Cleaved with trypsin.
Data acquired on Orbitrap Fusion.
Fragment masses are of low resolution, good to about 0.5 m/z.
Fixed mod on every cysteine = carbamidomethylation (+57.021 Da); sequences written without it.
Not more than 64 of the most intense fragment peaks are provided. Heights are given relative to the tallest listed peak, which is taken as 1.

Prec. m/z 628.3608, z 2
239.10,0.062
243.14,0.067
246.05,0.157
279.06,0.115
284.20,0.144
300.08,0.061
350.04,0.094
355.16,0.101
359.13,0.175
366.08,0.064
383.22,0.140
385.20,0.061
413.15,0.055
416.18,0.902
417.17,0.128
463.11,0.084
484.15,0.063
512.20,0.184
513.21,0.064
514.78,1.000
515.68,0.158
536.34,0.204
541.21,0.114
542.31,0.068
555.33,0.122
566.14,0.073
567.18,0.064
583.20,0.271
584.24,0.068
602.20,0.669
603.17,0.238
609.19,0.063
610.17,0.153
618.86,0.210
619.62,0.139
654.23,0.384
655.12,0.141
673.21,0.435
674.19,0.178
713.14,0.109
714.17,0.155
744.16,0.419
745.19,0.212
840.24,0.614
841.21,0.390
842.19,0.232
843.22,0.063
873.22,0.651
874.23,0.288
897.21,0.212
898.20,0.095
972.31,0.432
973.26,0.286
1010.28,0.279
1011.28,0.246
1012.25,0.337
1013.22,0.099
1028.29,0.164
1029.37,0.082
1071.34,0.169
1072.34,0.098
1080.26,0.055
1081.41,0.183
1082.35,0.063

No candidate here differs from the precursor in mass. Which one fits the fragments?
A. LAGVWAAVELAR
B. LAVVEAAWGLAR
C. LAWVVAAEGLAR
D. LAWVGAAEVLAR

B, that is, LAVVEAAWGLAR.

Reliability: 99%
Labelled peaks: y_2 246.05; y_3 359.13; y_4 416.18; y_5 602.20; y_6 673.21; y_7 744.16; y_8 873.22; y_9 972.31; y_10 1071.34; y_10++ 536.34; b_4 383.22; b_5 512.20; b_6 583.20; b_7 654.23; b_8 840.24; b_9 897.21; b_10 1010.28; b_11 1081.41; b_4-NH3 366.08; b_6-NH3 566.14; a_4 355.16; a_5 484.15; y_4 13C 417.17; b_5 13C 513.21; y_5 13C 603.17; b_7 13C 655.12; y_6 13C 674.19; y_7 13C 745.19; b_8 13C 841.21; y_8 13C 874.23; b_9 13C 898.20; y_9 13C 973.26; y_10 13C 1072.34; b_11 13C 1082.35